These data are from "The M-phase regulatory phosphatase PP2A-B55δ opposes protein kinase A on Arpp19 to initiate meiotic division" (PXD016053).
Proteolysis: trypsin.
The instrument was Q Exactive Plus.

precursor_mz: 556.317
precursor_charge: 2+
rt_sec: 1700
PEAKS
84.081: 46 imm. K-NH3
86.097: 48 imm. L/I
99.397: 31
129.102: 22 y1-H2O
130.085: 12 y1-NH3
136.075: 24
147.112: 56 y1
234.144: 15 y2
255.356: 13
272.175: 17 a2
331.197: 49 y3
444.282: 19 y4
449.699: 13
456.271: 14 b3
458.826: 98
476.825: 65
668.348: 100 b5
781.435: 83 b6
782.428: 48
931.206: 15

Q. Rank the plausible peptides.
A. WIRPDLPSK
Certainty: 0.99
Other candidates: nothing close

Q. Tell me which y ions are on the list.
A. y1, y2, y3 and y4.

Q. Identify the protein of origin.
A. Cystathionine beta-synthase (cbs.L, Q7ZXW6), residues 39 to 47; it is shared, with other genes numbering 3.